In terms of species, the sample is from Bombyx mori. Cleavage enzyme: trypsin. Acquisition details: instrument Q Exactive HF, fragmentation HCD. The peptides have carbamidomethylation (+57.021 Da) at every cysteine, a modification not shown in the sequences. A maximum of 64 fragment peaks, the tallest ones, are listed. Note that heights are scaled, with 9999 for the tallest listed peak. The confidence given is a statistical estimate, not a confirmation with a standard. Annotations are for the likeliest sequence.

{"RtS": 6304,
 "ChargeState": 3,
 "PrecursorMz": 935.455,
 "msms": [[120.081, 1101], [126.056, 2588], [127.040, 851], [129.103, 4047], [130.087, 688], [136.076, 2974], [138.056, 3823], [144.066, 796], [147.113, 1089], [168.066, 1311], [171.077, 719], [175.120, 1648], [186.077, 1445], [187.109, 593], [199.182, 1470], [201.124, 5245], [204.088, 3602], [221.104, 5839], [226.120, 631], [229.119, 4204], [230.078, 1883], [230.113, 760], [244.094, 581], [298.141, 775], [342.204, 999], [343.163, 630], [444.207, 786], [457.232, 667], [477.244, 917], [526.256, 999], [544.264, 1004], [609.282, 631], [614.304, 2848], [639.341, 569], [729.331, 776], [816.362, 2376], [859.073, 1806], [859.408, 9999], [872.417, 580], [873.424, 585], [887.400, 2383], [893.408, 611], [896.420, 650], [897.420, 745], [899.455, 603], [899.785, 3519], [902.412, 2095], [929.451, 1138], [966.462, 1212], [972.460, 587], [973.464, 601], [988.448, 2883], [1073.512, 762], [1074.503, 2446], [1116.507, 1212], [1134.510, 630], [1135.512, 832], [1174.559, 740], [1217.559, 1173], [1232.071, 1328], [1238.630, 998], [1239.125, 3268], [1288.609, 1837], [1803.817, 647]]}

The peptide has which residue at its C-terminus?
The residue is arginine (R).

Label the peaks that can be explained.
y1 175.120
a2 201.124
b2 229.119
internal TQ 230.113
b3 342.204
y8++ 444.207
b4 457.232
y4 477.244
b5-H2O 526.256
b5 544.264
y11++ 609.282
y5 614.304
b6-H2O 639.341
y6 729.331
y7 816.362
y24+++ 859.408
b8 873.424
y8 887.400
y17-H2O++ 893.408
y17++ 902.412
parent-H2O+++ 929.451
y18++ 966.462
y9 988.448
y20++ 1074.503
y10 1116.507
y22++ 1174.559
y11 1217.559
y23++ 1232.071
y24++ 1288.609
y17 1803.817

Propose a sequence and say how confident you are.
DLIDSITDKPTATSETQTASDHSNTR - confident, 99%